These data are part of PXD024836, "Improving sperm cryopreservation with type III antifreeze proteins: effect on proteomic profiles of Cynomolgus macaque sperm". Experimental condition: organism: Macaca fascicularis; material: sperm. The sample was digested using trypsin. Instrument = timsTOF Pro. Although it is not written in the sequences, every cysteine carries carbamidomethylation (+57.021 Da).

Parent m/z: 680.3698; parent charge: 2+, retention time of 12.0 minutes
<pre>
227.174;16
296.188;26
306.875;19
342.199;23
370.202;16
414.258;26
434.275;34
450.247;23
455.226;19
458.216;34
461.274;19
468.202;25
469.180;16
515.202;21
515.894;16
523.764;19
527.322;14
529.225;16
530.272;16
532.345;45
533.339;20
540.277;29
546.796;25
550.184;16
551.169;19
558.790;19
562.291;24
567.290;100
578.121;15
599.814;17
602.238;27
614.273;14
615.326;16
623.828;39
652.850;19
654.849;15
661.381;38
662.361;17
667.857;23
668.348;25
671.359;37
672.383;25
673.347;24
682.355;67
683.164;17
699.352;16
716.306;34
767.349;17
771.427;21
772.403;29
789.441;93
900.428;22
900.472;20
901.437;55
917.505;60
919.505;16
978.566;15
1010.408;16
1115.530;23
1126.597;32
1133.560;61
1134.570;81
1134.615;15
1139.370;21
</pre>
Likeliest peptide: LLSEQQEVKASK
Confidence: confident
Next best: none found
Modifications: none; Formula: C58H102N16O21; Monoisotopic mass: 1358.7405 Da; Precursor error: -11.4 ppm; Share of listed intensity explained: 44%; Cleavages seen: 8 of 11; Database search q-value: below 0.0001; Measured neutral mass: 1358.725 Da
Marked peaks: y5 = 532.345, y6 = 661.381, y7 = 789.441, y8 = 917.505, y9++ = 523.764, y10 = 1133.560, y10++ = 567.290, y11++ = 623.828, b2 = 227.174, b6 = 699.352, b10 = 1126.597, y7-H2O = 771.427, y7-NH3 = 772.403, y8-NH3 = 900.472, y8-H2O++ = 450.247, y10-NH3++ = 558.790, y11-NH3++ = 615.326, prec-H2O++ = 671.359, int EQQE = 515.202, y10 iso1 = 1134.570